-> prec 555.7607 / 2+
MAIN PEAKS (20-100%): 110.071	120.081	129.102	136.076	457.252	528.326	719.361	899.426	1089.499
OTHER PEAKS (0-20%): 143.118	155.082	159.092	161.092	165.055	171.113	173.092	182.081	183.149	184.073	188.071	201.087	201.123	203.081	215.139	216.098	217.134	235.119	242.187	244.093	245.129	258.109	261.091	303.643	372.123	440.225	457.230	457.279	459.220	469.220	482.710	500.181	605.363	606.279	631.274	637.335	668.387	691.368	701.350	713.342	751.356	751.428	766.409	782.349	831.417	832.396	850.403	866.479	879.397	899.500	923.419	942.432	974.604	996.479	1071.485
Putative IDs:
1) QEMELLNAY (prob. 90%)
Theoretical neutral mass: 1109.5063 Da; Share of listed intensity explained: 7%; Bond coverage: 3 of 8; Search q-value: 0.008; Source protein: Serine/threonine-protein kinase TAO3 (TAOK3, Q9H2K8); Neutral mass: 1109.507 Da
Ions assigned:
136.076: immonium Y
182.081: y1
258.109: b2
372.123: b3-NH3
500.181: b4-H2O
631.274: b5

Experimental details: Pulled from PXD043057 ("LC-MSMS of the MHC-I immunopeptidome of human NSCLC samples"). The analysed material came from Homo sapiens. Sample conditions: material: lung tumor tissue; clinical group: non-small cell lung carcinoma; extract: MHC class I immunoprecipitation (W6/32), eluted peptides. The peptides under study were measured in the absence of a protease digestion step. The measurements were made on orbitrap.